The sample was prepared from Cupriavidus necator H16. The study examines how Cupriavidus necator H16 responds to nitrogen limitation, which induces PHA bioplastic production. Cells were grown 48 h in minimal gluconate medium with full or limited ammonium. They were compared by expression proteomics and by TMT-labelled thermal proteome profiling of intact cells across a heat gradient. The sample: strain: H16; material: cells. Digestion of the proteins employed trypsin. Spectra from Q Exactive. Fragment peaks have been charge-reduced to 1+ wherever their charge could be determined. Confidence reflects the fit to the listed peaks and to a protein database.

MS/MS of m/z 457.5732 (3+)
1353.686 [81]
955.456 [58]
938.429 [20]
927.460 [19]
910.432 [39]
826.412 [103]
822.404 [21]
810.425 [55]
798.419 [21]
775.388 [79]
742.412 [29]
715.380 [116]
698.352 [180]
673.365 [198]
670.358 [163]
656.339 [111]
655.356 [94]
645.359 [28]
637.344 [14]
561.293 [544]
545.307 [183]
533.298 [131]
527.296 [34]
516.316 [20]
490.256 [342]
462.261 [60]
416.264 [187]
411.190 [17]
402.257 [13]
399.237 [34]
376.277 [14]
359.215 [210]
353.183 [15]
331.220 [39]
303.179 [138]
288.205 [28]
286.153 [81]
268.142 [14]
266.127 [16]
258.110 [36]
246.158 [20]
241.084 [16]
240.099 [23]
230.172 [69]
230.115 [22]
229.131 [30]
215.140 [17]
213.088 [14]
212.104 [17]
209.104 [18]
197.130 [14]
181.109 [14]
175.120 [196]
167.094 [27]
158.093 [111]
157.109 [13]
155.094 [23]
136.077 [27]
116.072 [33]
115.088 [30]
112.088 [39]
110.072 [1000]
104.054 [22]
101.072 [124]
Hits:
  (+229.16)-EMAHQEIGAR - firm, 99%
PTMs: a TMT 6/10/11-plex tag on the N-terminus | Theoretical neutral mass: 1369.6975 Da | Explained intensity: 86% | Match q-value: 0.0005 | Source protein: Translation initiation factor IF-3 (infC, A0AAE5ZCV1) | Position in protein: 128-137 | Protein's organism: Cupriavidus necator | Neutral mass: 1369.698 Da | Order not shown by the fragments: none
Fragment assignments: {"y1": 175.12, "y2": 246.16, "y3": 303.18, "y4": 416.26, "y5": 545.31, "y6": 673.37, "y7": 810.43, "b1": 359.22, "b2": 490.26, "b3": 561.29, "b4": 698.35, "b5": 826.41, "b6": 955.46, "y1-H2O": 157.11, "y1-NH3": 158.09, "y2-NH3": 229.13, "y3-NH3": 286.15, "y4-NH3": 399.24, "y5-H2O": 527.30, "y6-H2O": 655.36, "y6-NH3": 656.34, "b6-NH3": 938.43, "a1": 331.22, "a2": 462.26, "a3": 533.30, "a4": 670.36, "a5": 798.42, "a6": 927.46, "int AH-CO": 181.11, "int AH": 209.10, "int QE-CO": 230.12, "int QE-H2O": 240.10, "int QE": 258.11, "int HQ": 266.13, "imm(Q)": 101.07, "imm(M)": 104.05, "imm(H)": 110.07, "imm(R-NH3)": 112.09, "tag ion": 230.17}